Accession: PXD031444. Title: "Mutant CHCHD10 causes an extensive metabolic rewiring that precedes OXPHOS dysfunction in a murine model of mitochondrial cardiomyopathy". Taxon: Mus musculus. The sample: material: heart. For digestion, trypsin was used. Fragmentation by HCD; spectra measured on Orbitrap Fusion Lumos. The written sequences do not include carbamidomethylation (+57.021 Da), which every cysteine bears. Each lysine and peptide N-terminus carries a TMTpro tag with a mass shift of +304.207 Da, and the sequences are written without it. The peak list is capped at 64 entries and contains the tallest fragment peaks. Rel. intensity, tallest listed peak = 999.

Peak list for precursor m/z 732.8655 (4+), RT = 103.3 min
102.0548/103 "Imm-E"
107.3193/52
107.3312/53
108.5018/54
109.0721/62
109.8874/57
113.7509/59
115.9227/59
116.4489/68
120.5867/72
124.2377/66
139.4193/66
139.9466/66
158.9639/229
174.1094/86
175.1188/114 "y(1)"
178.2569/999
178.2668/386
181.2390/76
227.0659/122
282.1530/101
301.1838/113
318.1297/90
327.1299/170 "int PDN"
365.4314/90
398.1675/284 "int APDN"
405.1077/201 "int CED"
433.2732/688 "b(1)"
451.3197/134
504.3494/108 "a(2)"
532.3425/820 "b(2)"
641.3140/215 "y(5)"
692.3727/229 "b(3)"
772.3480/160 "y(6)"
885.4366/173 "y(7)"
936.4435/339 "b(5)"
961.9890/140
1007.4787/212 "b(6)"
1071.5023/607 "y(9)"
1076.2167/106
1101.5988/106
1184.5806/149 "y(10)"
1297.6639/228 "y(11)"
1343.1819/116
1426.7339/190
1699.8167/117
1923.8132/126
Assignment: QVCEDAPDNAVQLLGELMNQSHR [0.99]
Mods: only the fixed ones
Calculated monoisotopic mass: 2927.4190 Da
Precursor error: +4.7 ppm
Intensity explained: 54%
Backbone bonds with an ion: 12 of 22
Precursor neutral mass: 2927.433 Da
Stretches of unproven order: E4-D5, P7-Q12, G15-E16, N19-H22